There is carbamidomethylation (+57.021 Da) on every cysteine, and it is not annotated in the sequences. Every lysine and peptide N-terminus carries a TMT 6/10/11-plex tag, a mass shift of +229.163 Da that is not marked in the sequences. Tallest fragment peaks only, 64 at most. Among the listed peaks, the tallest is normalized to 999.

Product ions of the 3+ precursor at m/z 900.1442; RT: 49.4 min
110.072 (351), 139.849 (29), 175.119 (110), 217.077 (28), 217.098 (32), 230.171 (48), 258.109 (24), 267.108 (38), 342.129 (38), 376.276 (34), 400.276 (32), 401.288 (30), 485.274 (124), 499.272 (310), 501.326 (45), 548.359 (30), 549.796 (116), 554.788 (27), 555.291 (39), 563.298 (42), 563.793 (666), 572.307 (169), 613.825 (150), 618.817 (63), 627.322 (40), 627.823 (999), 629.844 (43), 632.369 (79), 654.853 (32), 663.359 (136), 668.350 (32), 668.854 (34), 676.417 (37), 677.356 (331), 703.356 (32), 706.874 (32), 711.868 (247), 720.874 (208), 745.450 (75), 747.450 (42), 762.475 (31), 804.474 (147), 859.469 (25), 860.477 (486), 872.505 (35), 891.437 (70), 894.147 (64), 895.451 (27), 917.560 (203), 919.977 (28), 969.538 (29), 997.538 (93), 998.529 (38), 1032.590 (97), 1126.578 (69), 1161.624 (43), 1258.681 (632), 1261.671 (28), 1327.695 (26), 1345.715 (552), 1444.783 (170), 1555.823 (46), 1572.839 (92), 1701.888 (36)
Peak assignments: y1+ 175.12, y3+ 401.29, y4+ 548.36, y5+ 676.42, y6+ 747.45, y7+ 804.47, y8+ 917.56, y9+ 1032.59, y10+ 1161.62, y11+ 1258.68, y11++ 629.84, y12+ 1345.72, y13+ 1444.78, y14+ 1572.84, y15+ 1701.89, y16++ 919.98, b2+ 400.28, b3+ 501.33, b4+ 632.37, b5+ 745.45, b6+ 860.48, b7+ 997.54, b7++ 499.27, b8+ 1126.58, b8++ 563.79, b9++ 627.82, b10++ 677.36, b11++ 720.87, b14++ 891.44, y12-H2O+ 1327.70, y14-NH3+ 1555.82, b8-H2O++ 554.79, b9-H2O++ 618.82, b10-H2O++ 668.35, b11-H2O++ 711.87, a7+ 969.54, precursor-H2O+++ 894.15, internal-EQ 258.11, internal-HE 267.11, internal-PED 342.13, H immonium 110.07, tag ion 230.17, b10-H2O++ 13C 668.85
Assignment: GLTMLDHEQVSPEDLGAQFLIR (confident, 99%)
PTMs: only the fixed ones
Chemical formula: C116[13C]4H193N30[15N]O37S
Calculated mass: 2697.3999 Da
Mass error: +4.0 ppm
Bond coverage: 19 of 21
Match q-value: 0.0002
Neutral mass: 2697.411 Da
Order not shown by the fragments: G1-L2

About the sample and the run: Sample from Rattus norvegicus. Protein cleavage by trypsin. The mass spectrometer used was Q Exactive HF, with HCD as the fragmentation method.